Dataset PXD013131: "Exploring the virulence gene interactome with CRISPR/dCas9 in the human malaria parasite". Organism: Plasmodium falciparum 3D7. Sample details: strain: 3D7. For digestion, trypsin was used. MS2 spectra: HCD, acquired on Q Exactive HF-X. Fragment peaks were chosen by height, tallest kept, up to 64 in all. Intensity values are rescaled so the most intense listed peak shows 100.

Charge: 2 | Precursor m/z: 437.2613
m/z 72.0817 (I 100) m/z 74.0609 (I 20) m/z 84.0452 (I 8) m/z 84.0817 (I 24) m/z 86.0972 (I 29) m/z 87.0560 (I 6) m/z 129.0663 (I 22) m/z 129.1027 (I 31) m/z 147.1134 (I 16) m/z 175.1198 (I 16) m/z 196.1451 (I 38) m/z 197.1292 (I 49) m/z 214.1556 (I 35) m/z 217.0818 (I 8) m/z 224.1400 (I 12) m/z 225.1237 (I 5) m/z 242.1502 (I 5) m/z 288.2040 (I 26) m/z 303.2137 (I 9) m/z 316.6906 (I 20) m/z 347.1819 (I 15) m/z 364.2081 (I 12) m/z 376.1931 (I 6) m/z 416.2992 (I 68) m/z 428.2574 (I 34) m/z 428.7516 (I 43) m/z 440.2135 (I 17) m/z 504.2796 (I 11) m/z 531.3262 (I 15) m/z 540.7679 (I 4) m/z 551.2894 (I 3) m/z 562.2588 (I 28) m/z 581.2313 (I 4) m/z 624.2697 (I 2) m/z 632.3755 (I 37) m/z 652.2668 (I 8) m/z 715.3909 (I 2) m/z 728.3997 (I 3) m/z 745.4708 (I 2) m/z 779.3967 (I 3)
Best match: QITDIRK
Match probability: 0.99
Formula: C37H68N12O12; Calculated monoisotopic mass: 872.5080 Da; Precursor error: +0.1 ppm; Matched intensity: 56%; Backbone bonds with an ion: 5 of 6; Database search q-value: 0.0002
Assignments:
147.1134,y1 +K
303.2137,y2 +R
416.2992,y3 +I
531.3262,y4 +D
632.3755,y5 +T
316.6906,y5^2+
242.1502,b2 +QI
364.2081,b6^2+
129.1027,y1-18
224.1400,b2-18
225.1237,b2-17
440.2135,b4-18
214.1556,a2
428.2574,p-18^2+
428.7516,p-17^2+
217.0818,TD internal
74.0609,Imm-T
84.0452,Imm-Q-17
84.0817,Imm-K-17
86.0972,Imm-L/I